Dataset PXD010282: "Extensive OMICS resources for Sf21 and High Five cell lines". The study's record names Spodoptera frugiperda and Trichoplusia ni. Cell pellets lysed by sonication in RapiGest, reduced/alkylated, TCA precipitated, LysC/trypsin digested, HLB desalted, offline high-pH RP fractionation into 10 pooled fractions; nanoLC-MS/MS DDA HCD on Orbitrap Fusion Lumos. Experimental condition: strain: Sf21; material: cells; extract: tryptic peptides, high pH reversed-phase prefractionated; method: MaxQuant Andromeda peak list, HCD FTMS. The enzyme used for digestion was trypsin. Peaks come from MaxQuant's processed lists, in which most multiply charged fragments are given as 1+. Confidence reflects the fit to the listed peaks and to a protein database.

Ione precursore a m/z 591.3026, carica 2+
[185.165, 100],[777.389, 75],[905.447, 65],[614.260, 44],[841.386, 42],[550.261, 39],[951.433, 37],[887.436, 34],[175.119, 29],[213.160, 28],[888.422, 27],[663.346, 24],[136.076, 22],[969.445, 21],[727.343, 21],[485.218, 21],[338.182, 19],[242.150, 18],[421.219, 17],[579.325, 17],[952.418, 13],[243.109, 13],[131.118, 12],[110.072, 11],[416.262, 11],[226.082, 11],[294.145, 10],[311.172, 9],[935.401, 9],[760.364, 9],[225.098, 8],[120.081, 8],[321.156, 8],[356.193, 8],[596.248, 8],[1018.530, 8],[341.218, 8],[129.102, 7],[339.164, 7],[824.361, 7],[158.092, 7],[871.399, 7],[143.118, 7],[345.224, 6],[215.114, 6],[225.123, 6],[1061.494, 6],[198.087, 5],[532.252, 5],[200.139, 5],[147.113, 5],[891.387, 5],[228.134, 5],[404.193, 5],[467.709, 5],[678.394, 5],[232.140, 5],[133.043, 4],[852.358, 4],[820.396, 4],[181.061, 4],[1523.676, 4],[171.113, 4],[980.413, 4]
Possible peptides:
1. VLQNIEM(ox)YR (very high, 99%)
Molecular formula: C51H84N14O16S
Calculated monoisotopic mass: 1180.5910 Da
Precursor error: -0.3 ppm
Bond coverage: 7 of 8
Protein match: Uncharacterized protein LOC118274608 (LOC118274608, A0A9R0EPW5)
Location: 237-245
Taxon: Spodoptera frugiperda
Peak labels:
mz,ion
136.08,Y immonium
158.09,y1-NH3
175.12,y1
185.17,a2
200.14,internal NI-CO
213.16,b2
215.11,internal QN-CO
228.13,internal NI
242.15,internal LQ
243.11,internal QN
321.16,y2-NH3
338.18,y2
341.22,b3
356.19,internal LQN
421.22,y3-CH4SO
485.22,y3
550.26,y4-CH4SO
596.25,y4-H2O
614.26,y4
663.35,y5-CH4SO
727.34,y5
777.39,y6-CH4SO
824.36,y6-NH3
841.39,y6
905.45,y7-CH4SO
951.43,y7-H2O
952.42,y7-NH3
969.45,y7
1018.53,y8-CH4SO